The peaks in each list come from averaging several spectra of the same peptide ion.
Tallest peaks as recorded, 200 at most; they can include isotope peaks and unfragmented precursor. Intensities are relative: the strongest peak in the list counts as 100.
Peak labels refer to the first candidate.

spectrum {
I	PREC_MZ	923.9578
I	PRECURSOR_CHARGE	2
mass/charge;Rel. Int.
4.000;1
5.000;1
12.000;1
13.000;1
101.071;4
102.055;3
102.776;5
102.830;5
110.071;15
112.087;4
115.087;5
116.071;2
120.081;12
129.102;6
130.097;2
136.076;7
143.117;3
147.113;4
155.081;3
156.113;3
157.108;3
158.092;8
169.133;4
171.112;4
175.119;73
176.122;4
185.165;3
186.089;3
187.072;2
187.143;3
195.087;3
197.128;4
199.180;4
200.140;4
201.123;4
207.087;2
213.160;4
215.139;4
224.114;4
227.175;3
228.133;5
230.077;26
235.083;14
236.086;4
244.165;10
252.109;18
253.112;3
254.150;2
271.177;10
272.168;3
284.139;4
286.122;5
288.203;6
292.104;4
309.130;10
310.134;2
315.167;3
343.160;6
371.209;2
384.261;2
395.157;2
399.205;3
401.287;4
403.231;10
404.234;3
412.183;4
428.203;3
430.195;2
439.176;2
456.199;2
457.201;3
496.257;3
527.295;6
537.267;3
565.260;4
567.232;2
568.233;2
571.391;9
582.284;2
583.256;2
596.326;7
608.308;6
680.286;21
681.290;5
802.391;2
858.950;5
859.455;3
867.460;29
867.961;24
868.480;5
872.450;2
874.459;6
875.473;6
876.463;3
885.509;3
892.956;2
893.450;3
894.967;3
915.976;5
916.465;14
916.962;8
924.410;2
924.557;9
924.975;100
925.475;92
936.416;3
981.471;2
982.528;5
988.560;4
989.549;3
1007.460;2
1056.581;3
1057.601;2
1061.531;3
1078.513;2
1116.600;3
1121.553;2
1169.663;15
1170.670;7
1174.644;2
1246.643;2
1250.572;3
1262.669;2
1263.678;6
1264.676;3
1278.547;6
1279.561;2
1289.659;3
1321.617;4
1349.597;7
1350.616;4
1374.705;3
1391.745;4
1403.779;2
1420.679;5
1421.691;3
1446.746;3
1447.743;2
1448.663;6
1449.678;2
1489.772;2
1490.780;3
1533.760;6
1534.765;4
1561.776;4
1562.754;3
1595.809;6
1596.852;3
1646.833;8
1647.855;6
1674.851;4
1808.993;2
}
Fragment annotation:
175.119 y1
403.231 y3
874.459 y8
1116.600 y10
1263.678 y11
1595.809 y14
252.109 b2
309.130 b3
456.199 b4
157.108 y1-H2O
158.092 y1-NH3
1246.643 y11-NH3
1374.705 y12-NH3
235.083 b2-NH3
292.104 b3-NH3
439.176 b4-NH3
567.232 b5-NH3
224.114 a2
428.203 a4
101.071 immonium Q
110.071 immonium H
112.087 immonium R-NH3
120.081 immonium F
176.122 y1 isotope
236.086 b2-NH3 isotope
253.112 b2 isotope
310.134 b3 isotope
404.234 y3 isotope
875.473 y8 isotope
876.463 y8 2nd isotope
1264.676 y11 isotope
Putative peptide: NHGFQFQ[Deamidated]LGSVIDIDR (0.98)
Molecular formula: C82H123N23O26
Protein: Type II NADH:quinone oxidoreductase (ndh, P00393)
Location: 74-89
Species: Escherichia coli
Order taken from the database: N1-H2, Q7-L8, G9-D13, I14-D15

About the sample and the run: Sample source (organism): Escherichia coli. Fragmentation mode: HCD.